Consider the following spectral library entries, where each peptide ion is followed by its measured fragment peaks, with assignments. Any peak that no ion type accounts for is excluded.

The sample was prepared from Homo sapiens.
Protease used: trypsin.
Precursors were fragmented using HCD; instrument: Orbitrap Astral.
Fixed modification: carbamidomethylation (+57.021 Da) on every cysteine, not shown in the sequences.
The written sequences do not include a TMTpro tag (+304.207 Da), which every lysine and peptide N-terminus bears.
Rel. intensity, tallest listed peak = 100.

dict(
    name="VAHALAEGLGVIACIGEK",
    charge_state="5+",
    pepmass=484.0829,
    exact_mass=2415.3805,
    peakList=[(110.071, 6, "immonium H"), (187.070, 11, "internal EG"), (226.164, 9, "y1++"), (232.076, 16, "internal AC"), (281.677, 7, "y2-H2O++"), (306.692, 22, "b3++"), (342.210, 100, "b4++"), (345.157, 25, "internal IAC"), (398.753, 34, "b5++"), (434.272, 40, "b6++"), (451.318, 68, "y1"), (475.325, 10, "b2"), (518.299, 11, "b8-H2O++"), (527.303, 51, "b8++"), (580.360, 22, "y2"), (583.843, 11, "b9++"), (612.354, 69, "b10++"), (619.375, 13, "y3-H2O"), (637.384, 60, "y3"), (750.472, 12, "y4"), (753.946, 32, "b13++")]
)
Confidence: confident